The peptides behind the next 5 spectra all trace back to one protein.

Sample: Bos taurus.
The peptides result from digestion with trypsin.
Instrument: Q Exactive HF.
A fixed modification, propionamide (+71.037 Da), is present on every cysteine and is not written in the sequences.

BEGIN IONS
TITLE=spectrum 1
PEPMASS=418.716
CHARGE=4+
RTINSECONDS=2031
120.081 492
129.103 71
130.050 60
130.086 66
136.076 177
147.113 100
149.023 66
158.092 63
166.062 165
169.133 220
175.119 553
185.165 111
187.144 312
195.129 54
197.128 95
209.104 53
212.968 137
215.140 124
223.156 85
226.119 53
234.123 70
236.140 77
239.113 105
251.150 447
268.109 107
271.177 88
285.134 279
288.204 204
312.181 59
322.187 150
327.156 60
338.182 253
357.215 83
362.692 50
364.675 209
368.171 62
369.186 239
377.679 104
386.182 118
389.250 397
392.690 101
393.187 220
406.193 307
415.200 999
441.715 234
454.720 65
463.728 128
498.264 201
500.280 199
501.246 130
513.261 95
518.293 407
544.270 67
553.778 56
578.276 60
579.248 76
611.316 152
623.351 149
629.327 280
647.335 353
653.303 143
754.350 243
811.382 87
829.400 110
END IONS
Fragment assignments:
158.092,y1-NH3
169.133,internal PV-CO
175.119,y1
187.144,internal TL-CO
195.129,y3^2
197.128,internal PV
209.104,internal HA
215.140,internal TL
223.156,a2
251.150,b2
271.177,y2-NH3
288.204,y2
322.187,b3
364.675,b7^2
389.250,y3
393.187,internal HGTP
406.193,b8-H2O^2
415.200,b8^2
454.720,b9-H2O^2
463.728,b9^2
500.280,y4-H2O
513.261,b10^2
518.293,y4
629.327,y5-H2O
647.335,y5
811.382,b8-H2O
829.400,b8
Suggested sequence: LHAPDHGTPVEETLR, very high, 99%

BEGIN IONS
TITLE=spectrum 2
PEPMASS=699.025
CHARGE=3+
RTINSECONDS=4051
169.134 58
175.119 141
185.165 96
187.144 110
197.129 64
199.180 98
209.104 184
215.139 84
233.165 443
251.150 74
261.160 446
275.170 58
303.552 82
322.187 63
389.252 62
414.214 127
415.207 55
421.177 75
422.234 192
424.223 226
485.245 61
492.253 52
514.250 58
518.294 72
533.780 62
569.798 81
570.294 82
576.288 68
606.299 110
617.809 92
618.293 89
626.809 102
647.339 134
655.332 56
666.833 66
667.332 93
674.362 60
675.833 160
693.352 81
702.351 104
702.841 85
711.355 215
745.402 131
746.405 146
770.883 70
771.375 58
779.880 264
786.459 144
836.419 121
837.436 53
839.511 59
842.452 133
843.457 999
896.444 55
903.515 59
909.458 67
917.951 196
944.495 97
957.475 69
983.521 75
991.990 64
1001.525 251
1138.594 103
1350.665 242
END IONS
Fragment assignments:
169.134,internal PV-CO
175.119,y1
187.144,internal TL-CO
197.129,internal PV
209.104,internal HA
215.139,internal TL
233.165,a2
251.150,internal LH
261.160,b2
322.187,internal LHA
389.252,y3
414.214,internal YLH
422.234,y7^2
424.223,b3
492.253,y9-H2O^2
518.294,y4
569.798,y10^2
570.294,y10^2 isotope
576.288,b10^2
617.809,b11-H2O^2
618.293,y11-H2O^2
626.809,b11^2
647.339,y5
666.833,y12-H2O^2
667.332,y12-NH3^2
674.362,b5
675.833,y12^2
693.352,parent-NH3^3
702.351,y13-H2O^2
702.841,y13-NH3^2
711.355,y13^2
745.402,b6
746.405,y6
770.883,y14-H2O^2
771.375,y14-NH3^2
779.880,y14^2
836.419,y15^2
842.452,b7
843.457,y7
909.458,y16-NH3^2
917.951,y16^2
944.495,y8
957.475,b8
983.521,y9-H2O
1001.525,y9
1138.594,y10
1350.665,y12
Suggested sequence: LFYLHAPDHGTPVEETLR, very high, 99%

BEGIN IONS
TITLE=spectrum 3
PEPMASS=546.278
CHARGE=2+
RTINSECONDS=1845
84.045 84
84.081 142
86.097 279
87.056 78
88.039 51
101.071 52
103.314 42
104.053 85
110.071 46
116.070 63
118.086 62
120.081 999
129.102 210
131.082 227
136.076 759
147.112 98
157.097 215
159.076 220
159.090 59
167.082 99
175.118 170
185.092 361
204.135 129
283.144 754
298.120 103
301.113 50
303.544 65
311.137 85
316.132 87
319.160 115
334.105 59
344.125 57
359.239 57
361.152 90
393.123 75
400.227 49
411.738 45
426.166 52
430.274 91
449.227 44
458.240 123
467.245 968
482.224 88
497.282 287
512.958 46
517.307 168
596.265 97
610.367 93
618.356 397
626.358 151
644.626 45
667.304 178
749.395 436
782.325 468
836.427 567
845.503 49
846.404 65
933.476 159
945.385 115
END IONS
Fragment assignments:
86.097,Imm-L/I
104.053,Imm-M
131.082,a2
159.076,b2
175.118,y1
298.120,internal PSM-H2O
316.132,internal PSM
359.239,y3
430.274,y4
458.240,y9-H2O^2
467.245,y9^2
517.307,y5
618.356,y6
749.395,y7
836.427,y8
933.476,y9
Suggested sequence: SAPSMTSAALR, very high, 99%

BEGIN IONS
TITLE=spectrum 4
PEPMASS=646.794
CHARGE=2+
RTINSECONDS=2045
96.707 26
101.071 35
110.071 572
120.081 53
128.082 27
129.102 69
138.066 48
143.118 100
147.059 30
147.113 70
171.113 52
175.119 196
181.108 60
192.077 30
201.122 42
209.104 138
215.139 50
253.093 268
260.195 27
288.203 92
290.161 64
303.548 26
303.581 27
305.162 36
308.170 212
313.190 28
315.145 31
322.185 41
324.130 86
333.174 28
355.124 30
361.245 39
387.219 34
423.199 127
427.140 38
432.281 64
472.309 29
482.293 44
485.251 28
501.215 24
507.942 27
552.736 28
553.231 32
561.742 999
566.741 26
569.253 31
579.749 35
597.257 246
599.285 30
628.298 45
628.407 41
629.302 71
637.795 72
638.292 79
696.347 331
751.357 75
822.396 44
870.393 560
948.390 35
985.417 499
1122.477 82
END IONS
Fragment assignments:
110.071,Imm-H
120.081,Imm-F
143.118,a2
171.113,b2
175.119,y1
181.108,internal AH-CO
209.104,internal AH
253.093,internal HD
290.161,b3-H2O
305.162,y2-NH3
308.170,b3
322.185,y2
324.130,internal AHD
423.199,b4
427.140,internal HDC
485.251,y3
552.736,y8-H2O^2
553.231,y8-NH3^2
561.742,y8^2
637.795,parent-H2O^2
638.292,parent-H2O^2 isotope
696.347,y5
870.393,y6
985.417,y7
1122.477,y8
Suggested sequence: VAHDCPNYFR, very high, 99%

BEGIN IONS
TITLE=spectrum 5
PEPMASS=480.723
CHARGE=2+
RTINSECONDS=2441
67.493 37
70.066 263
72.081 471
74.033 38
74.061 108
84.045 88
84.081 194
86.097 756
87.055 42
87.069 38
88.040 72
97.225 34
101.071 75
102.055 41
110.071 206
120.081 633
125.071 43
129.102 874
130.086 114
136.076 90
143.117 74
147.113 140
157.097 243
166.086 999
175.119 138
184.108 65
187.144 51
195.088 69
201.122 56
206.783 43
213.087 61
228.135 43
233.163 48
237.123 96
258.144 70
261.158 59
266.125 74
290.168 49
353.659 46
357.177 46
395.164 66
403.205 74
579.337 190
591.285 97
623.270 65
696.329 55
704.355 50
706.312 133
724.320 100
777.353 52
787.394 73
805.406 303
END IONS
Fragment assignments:
74.061,Imm-T
84.045,Imm-E-H2O
86.097,Imm-L/I
88.040,Imm-D
102.055,Imm-E
110.071,Imm-H
120.081,Imm-F
166.086,y1
195.088,b2
237.123,y2
266.125,b3
353.659,b7-H2O^2
395.164,b4
623.270,b6
696.329,a7
706.312,b7-H2O
724.320,b7
777.353,b8-H2O
Suggested sequence: GHAELDTAF, very high, 99%

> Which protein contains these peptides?
Aldo-keto reductase family 7 member A2 (AKR7A2, A0AAA9S338).

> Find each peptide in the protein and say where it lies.
GHAELDTAF (186-194), LFYLHAPDHGTPVEETLR (256-273), LHAPDHGTPVEETLR (259-273), SAPSMTSAALR (406-416), VAHDCPNYFR (469-478).

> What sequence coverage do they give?
10% of the sequence (48 out of 478 residues).